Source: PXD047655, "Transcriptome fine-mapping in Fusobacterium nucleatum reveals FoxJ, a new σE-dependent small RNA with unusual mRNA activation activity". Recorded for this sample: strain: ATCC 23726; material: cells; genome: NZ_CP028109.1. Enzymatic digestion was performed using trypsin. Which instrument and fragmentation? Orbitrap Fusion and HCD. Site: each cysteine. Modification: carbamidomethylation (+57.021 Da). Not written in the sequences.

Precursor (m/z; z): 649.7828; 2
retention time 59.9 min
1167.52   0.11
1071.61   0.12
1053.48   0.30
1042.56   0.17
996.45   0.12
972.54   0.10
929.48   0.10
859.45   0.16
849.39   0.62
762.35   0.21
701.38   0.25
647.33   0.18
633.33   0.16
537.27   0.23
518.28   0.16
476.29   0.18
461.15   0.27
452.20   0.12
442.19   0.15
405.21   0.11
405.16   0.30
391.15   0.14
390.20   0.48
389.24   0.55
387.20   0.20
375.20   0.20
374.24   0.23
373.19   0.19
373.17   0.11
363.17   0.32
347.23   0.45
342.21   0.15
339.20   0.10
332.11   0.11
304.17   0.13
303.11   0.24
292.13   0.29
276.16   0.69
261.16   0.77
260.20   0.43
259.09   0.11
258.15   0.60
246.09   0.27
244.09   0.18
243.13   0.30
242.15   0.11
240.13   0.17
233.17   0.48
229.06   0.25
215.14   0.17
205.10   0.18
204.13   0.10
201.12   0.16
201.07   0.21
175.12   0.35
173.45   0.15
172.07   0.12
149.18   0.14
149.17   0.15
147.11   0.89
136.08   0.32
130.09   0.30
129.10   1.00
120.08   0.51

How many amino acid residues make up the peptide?
Length: 11 residues.

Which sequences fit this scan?
1. MNGFSDEEIEK, 99%

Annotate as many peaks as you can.
120.08	immonium F
129.10	y1-H2O
130.09	y1-NH3
147.11	y1
229.06	b2-NH3
246.09	b2
258.15	y2-H2O
276.16	y2
292.13	internal-GFS
303.11	b3
332.11	internal-SDE
373.17	y6-NH3²⁺
389.24	y3
461.15	internal-SDEE
518.28	y4
647.33	y5
762.35	y6
849.39	y7
996.45	y8
1053.48	y9
1167.52	y10

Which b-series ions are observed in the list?
b2 and b3.